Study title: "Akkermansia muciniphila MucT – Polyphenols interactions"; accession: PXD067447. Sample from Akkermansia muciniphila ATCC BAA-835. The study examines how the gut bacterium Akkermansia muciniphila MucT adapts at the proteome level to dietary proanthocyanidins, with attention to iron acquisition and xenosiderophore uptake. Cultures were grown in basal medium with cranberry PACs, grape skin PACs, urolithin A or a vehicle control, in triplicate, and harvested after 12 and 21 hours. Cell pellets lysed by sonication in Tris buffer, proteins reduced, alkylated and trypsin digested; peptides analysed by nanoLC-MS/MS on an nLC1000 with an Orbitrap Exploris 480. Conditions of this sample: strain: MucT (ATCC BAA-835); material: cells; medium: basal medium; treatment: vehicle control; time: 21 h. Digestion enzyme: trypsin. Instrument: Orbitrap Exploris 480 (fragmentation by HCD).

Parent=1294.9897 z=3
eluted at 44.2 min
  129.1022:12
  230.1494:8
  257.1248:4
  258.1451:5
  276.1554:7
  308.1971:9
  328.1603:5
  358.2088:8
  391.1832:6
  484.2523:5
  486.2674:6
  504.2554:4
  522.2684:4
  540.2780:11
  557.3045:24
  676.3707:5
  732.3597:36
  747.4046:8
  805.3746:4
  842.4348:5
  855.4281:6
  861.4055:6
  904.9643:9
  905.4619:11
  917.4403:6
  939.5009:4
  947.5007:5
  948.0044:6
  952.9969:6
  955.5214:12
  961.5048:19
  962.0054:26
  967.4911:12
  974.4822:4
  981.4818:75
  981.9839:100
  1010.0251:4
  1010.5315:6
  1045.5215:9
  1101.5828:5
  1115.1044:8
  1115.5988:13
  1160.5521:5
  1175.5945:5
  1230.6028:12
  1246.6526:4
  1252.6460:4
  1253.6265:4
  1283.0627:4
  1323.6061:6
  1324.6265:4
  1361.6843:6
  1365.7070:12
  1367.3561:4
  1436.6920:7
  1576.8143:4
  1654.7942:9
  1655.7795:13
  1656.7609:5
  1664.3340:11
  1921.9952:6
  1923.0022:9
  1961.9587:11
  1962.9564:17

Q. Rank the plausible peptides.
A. TKQQAPSTIGYADGKYVLPPLPYAYDALEPMLDEK - near certain

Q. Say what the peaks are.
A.
- 276.1554: y2 +EK
- 391.1832: y3 +D
- 732.3597: y6 +PML
- 861.4055: y7 +E
- 974.4822: y8 +L
- 1045.5215: y9 +A
- 1160.5521: y10 +D
- 1323.6061: y11 +Y
- 1961.9587: y17
- 981.4818: y17 2+
- 230.1494: b2 +TK
- 358.2088: b3 +Q
- 486.2674: b4 +Q
- 557.3045: b5 +A
- 842.4348: b8 +PST
- 955.5214: b9 +I
- 1175.5945: b11 +GY
- 1246.6526: b12 +A
- 1361.6843: b13 +D
- 855.4281: b16 2+ +GKY
- 904.9643: b17 2+ +V
- 1921.9952: b18 +L
- 961.5048: b18 2+
- 1010.0251: b19 2+ +P
- 1115.1044: b21 2+ +PL
- 129.1022: y1-H2O
- 258.1451: y2-H2O
- 1252.6460: y22-H2O 2+
- 540.2780: b5-NH3
- 952.9969: b18-NH3 2+
- 257.1248: internal QQ
- 308.1971: internal LPP
- 328.1603: internal QQA
- 905.4619: b17 2+ iso1
- 962.0054: b18 2+ iso1
- 981.9839: y17 2+ iso1
- 1010.5315: b19 2+ iso1
- 1115.5988: b21 2+ iso1
- 1923.0022: b18 iso1
- 1962.9564: y17 iso1

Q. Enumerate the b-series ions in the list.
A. b2, b3, b4, b5, b8, b9, b11, b12, b13, b16, b17, b18, b19 and b21.